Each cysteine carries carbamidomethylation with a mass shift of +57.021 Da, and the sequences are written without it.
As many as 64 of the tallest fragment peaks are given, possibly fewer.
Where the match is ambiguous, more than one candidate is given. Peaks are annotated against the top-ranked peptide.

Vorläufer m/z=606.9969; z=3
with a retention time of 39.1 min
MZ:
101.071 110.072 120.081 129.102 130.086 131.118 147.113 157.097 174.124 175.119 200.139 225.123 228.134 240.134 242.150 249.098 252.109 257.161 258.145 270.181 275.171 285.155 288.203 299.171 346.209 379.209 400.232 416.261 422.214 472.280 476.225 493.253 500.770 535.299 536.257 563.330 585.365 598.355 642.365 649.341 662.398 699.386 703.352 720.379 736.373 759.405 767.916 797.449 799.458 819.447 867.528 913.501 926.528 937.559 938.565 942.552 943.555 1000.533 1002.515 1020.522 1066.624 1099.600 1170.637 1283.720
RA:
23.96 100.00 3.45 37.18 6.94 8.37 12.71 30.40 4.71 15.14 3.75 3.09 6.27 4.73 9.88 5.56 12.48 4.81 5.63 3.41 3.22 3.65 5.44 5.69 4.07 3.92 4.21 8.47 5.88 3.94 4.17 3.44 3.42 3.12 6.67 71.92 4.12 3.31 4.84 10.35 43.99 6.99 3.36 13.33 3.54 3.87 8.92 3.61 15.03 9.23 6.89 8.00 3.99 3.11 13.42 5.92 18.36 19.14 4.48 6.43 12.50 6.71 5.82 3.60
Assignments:
y1 +R	175.119
y2 +L	288.203
y3 +Q	416.261
y4 +F	563.330
y5 +V	662.398
y6 +H	799.458
y6++	400.232
y7 +N	913.501
y8 +S	1000.533
y8++	500.770
y9 +V	1099.600
y10 +A	1170.637
y11 +L	1283.720
y11++	642.365
y12++ +N	699.386
y13++ +H	767.916
b1 +(+43.01)-L	157.097
b2 +Q	285.155
b3 +H	422.214
b4 +N	536.257
b5 +L	649.341
b6 +A	720.379
b7 +V	819.447
b9 +SN	1020.522
y13-NH3++	759.405
b6-NH3	703.352
b9-H2O	1002.515
a1	129.102
a2	257.161
int(NL-CO)	200.139
int(NL)	228.134
int(AVS-H2O)	240.134
int(QL)	242.150
int(HN)	252.109
int(AVS)	258.145
int(NLA)	299.171
int(QHNL)	493.253
imm(Q)	101.071
imm(H)	110.072
imm(F)	120.081
Plausible peptides:
1) (+43.01)-LQHNLAVSNHVFQLR - 0.99
Molecular formula: C80H127N27O22
Calculated monoisotopic mass: 1817.9649 Da
Share of listed intensity explained: 79%
Source protein: Zinc finger MIZ domain-containing protein 2 (ZMIZ2, Q8NF64)
Residues: 438-452
Organism: Homo sapiens
Precursor neutral mass: 1817.969 Da
Order taken from the database: none

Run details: This sample is of Homo sapiens origin. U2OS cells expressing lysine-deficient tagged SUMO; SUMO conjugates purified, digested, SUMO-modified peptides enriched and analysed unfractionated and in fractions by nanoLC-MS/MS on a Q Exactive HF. The sample: strain: U2OS; material: cells; method: Q Exactive HF; fraction: F6. Digest: trypsin. Fragmentation mode: HCD.